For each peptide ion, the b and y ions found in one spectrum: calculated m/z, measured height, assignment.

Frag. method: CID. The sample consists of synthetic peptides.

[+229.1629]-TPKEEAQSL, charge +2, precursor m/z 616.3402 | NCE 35
[219.134, 0.06] <y2>
[331.218, 0.06] <b1>
[343.208, 0.04] <b4++>
[347.193, 0.09] <y3>
[402.709, 0.04] <y7++>
[407.729, 0.09] <b5++>
[418.230, 0.06] <y4>
[428.271, 0.04] <b2>
[443.248, 0.15] <b6++>
[451.235, 0.02] <y8++>
[507.277, 1.00] <b7++>
[547.272, 0.06] <y5>
[550.793, 0.81] <b8++>
[556.366, 0.25] <b3>
[676.315, 0.08] <y6>
[685.408, 0.21] <b4>
[814.451, 0.38] <b5>
[885.488, 0.49] <b6>
[901.463, 0.04] <y8>
[1013.547, 0.15] <b7>

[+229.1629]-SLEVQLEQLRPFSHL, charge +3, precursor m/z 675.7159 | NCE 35
[269.161, 0.04] <y2>
[317.202, 0.01] <b1>
[356.193, 0.05] <y3>
[430.286, 0.04] <b2>
[499.283, 0.07] <y8++>
[503.261, 0.01] <y4>
[559.329, 0.20] <b3>
[563.804, 0.04] <y9++>
[600.314, 0.16] <y5>
[620.346, 0.09] <y10++>
[658.397, 0.22] <b4>
[713.417, 0.55] <b10++>
[756.415, 0.08] <y6>
[761.943, 0.02] <b11++>
[786.456, 0.20] <b5>
[798.431, 0.01] <y13++>
[835.477, 0.33] <b12++>
[854.973, 0.02] <y14++>
[878.993, 1.00] <b13++>
[899.540, 0.08] <b6>
[947.523, 0.13] <b14++>
[997.558, 0.06] <y8>
[1028.583, 0.05] <b7>
[1126.600, 0.05] <y9>
[1156.641, 0.02] <b8>
[1239.684, 0.02] <y10>

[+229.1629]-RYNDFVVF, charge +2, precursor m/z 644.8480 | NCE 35
[265.155, 0.05] <y2>
[389.706, 0.50] <b4++>
[463.240, 0.30] <b5++>
[512.774, 0.85] <b6++>
[562.309, 1.00] <b7++>
[663.378, 0.01] <b3>
[778.405, 0.09] <b4>
[925.473, 0.08] <b5>
[1024.541, 0.23] <b6>
[1123.610, 0.04] <b7>

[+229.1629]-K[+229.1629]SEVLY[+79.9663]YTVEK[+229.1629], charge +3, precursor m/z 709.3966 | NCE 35
[294.218, 0.05] <b1++>
[302.697, 0.03] <y3++>
[337.734, 0.07] <b2++>
[376.276, 0.50] <y1>
[402.255, 0.96] <b3++>
[451.789, 0.82] <b4++>
[505.318, 0.91] <y2>
[508.331, 0.67] <b5++>
[587.428, 0.07] <b1>
[604.387, 0.61] <y3>
[612.809, 0.02] <y7++>
[629.846, 1.00] <b6++>
[662.344, 0.08] <y8++>
[674.460, 0.05] <b2>
[705.434, 0.02] <y4>
[711.378, 0.05] <b7++>
[761.902, 0.22] <b8++>
[803.503, 0.16] <b3>
[811.436, 0.15] <b9++>
[868.498, 0.58] <y5>
[875.957, 0.44] <b10++>
[902.571, 0.11] <b4>
[1015.655, 0.08] <b5>
[1111.527, 0.21] <y6>
[1224.611, 0.27] <y7>
[1258.685, 0.04] <b6>
[1323.680, 0.11] <y8>
[1421.748, 0.01] <b7>
[1539.755, 0.02] <y10>

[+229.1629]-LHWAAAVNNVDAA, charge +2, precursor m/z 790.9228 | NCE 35
[343.254, 0.03] <b1>
[440.256, 0.05] <b6++>
[480.313, 0.04] <b2>
[489.230, 0.04] <y5>
[489.790, 0.03] <b7++>
[546.811, 0.07] <b8++>
[603.273, 0.34] <y6>
[619.799, 0.02] <y12++>
[653.367, 0.54] <b10++>
[666.393, 0.06] <b3>
[702.342, 0.25] <y7>
[710.880, 0.89] <b11++>
[737.430, 0.21] <b4>
[746.399, 1.00] <b12++>
[773.379, 0.17] <y8>
[808.467, 0.09] <b5>
[844.416, 0.01] <y9>
[879.504, 0.11] <b6>
[915.453, 0.02] <y10>
[978.572, 0.24] <b7>
[1092.615, 0.05] <b8>
[1101.532, 0.01] <y11>
[1206.658, 0.02] <b9>
[1238.591, 0.01] <y12>

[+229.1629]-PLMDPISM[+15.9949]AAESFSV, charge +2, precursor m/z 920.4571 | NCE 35
[439.219, 0.25] <y4>
[440.307, 0.19] <b2>
[568.261, 0.12] <y5>
[571.348, 0.25] <b3>
[639.298, 0.12] <y6>
[686.374, 0.44] <b4>
[710.336, 0.31] <y7>
[783.427, 0.12] <b5>
[857.371, 0.12] <y8>
[896.511, 1.00] <b6>
[944.403, 0.25] <y9>
[983.543, 0.12] <b7>
[1130.579, 0.81] <b8>
[1154.540, 0.19] <y11>
[1201.616, 0.56] <b9>
[1269.567, 0.12] <y12>
[1272.653, 0.56] <b10>
[1400.607, 0.06] <y13>
[1401.696, 0.81] <b11>
[1488.728, 0.25] <b12>

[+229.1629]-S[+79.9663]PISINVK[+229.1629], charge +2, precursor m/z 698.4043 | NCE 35
[376.276, 0.13] <y1>
[397.169, 0.44] <b1>
[475.344, 0.05] <y2>
[500.324, 0.02] <y7++>
[589.387, 0.15] <y3>
[607.305, 0.10] <b3>
[702.471, 0.08] <y4>
[789.503, 0.25] <y5>
[902.587, 0.01] <y6>
[921.464, 0.03] <b6>
[999.640, 1.00] <y7>
[1020.533, 0.05] <b7>

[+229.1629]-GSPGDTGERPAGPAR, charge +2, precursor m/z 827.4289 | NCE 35
[246.156, 0.01] <y2>
[343.209, 0.02] <y3>
[362.714, 0.01] <y7++>
[374.224, 0.07] <b2>
[471.267, 0.01] <y5>
[506.270, 0.11] <y10++>
[528.298, 0.01] <b4>
[543.773, 0.04] <b9++>
[563.784, 0.01] <y11++>
[568.320, 0.33] <y6>
[592.299, 0.01] <b10++>
[627.817, 0.01] <b11++>
[640.821, 0.12] <y13++>
[643.325, 1.00] <b5>
[656.328, 0.01] <b12++>
[684.337, 0.03] <y14++>
[704.855, 0.02] <b13++>
[724.421, 0.16] <y7>
[740.373, 0.12] <b14++>
[801.394, 0.02] <b7>
[930.437, 0.22] <b8>
[1011.533, 0.55] <y10>
[1086.538, 0.15] <b9>
[1126.560, 0.03] <y11>
[1183.581, 0.02] <y12>
[1479.739, 0.02] <b14>